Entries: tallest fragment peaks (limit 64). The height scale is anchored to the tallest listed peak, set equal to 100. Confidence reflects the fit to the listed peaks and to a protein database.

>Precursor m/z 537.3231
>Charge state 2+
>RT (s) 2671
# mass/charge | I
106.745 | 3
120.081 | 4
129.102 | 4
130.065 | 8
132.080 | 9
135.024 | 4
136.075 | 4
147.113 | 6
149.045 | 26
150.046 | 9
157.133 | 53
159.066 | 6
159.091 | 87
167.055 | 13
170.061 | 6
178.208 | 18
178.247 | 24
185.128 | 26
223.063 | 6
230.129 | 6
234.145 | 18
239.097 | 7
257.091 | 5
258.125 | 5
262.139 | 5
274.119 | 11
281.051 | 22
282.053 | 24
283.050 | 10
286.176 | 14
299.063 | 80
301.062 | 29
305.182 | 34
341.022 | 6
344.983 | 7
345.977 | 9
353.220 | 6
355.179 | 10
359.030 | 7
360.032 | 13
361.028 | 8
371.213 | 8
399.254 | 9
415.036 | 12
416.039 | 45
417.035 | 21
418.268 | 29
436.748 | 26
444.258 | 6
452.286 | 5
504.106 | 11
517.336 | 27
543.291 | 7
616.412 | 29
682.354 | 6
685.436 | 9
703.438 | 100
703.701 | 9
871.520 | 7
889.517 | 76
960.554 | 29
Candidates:
1. LAWSVVIASK - 99%
Modified residues: none; Chemical formula: C51H84N12O13; Theoretical neutral mass: 1072.6281 Da; Cleavages seen: 9 of 9; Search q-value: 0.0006; Order not shown by the fragments: none
Assignments: 129.102 [y1-H2O] | 147.113 [y1] | 157.133 [a2] | 159.091 [imm W] | 185.128 [b2] | 230.129 [int AW-CO] | 234.145 [y2] | 258.125 [int AW] | 274.119 [int WS] | 286.176 [int SVV] | 305.182 [y3] | 371.213 [b3] | 418.268 [y4] | 436.748 [y8-NH3++] | 517.336 [y5] | 616.412 [y6] | 703.438 [y7] | 889.517 [y8] | 960.554 [y9]

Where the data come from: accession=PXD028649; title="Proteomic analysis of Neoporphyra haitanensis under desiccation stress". Species of origin: Pyropia haitanensis. Experimental condition: material: thalli; treatment: hydrated (control). enzyme=trypsin. The mass spectrometer used was Orbitrap Fusion Lumos, with HCD as the fragmentation method.